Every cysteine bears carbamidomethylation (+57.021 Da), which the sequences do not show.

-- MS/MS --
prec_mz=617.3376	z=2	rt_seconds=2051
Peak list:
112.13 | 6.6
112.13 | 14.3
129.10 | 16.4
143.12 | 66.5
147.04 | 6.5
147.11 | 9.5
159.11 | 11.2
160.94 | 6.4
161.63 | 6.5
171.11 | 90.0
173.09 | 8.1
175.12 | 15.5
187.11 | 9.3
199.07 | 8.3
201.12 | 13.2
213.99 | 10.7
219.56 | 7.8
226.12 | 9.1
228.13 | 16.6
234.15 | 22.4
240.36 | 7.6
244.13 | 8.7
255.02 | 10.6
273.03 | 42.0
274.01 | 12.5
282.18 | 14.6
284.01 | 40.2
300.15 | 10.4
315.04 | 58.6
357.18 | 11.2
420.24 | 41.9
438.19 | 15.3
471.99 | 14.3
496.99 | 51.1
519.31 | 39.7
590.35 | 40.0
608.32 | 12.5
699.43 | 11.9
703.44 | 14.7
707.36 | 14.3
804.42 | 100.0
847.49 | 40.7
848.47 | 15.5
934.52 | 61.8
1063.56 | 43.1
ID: VAESGSLAVSVSK
Estimated confidence: 0.99
Mods: none
Molecular formula: C52H92N14O20
Share of listed intensity explained: 49%
Backbone bonds with an ion: 9 of 12
Measured neutral mass: 1232.661 Da
Ions assigned: b2 at 171.11 | a2 at 143.12 | y10 at 934.52 | y11 at 1063.56 | y4 at 420.24 | y9 at 847.49 | y6 at 590.35 | y5 at 519.31 | y2 at 234.15 | y1-H2O at 129.10 | y7 at 703.44 | internal SL at 201.12 | internal VS-CO at 159.11 | b3 at 300.15 | y1 at 147.11 | internal VS at 187.11

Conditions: Sample organism: Homo sapiens. Fragmentation = HCD.